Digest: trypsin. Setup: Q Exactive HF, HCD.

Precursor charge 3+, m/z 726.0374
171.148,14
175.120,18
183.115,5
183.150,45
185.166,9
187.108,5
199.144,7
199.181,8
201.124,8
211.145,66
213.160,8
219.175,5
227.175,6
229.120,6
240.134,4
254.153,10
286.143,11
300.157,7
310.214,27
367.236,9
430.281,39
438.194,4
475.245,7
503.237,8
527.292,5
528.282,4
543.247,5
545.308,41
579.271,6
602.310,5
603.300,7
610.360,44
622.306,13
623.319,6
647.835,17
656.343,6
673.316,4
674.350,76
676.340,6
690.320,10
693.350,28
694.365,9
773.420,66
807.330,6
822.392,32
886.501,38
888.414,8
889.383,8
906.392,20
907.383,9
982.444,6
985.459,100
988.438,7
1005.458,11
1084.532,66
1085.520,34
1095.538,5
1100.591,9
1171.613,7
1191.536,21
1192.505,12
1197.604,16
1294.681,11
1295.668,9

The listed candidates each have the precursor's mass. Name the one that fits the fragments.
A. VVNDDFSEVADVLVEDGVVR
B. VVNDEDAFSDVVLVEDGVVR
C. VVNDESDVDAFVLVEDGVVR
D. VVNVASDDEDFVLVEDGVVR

A, that is, VVNDDFSEVADVLVEDGVVR. The b and y ions that match come to 13 for A, 8 for B, 8 for C and 8 for D.

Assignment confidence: confident
Assignments: 171.148 is a2, 175.120 is y1, 199.144 is b2, 286.143 is internal VAD, 300.157 is internal EVA, 430.281 is y4, 527.292 is y5-H2O, 528.282 is y5-NH3, 543.247 is b5, 545.308 is y5, 656.343 is y6-H2O, 674.350 is y6, 690.320 is b6, 773.420 is y7, 886.501 is y8, 906.392 is b8, 988.438 is b9-NH3, 1005.458 is b9, 1100.591 is y10, 1191.536 is b11
Further peaks fit a co-eluting peptide: GVPLVYEAFNWR, charge 2, m/z 725.88; its peaks: 254.153 is b3, 367.236 is b4, 475.245 is y3, 693.350 is y5, 822.392 is y6, 985.459 is y7, 1084.532 is y8, 1197.604 is y9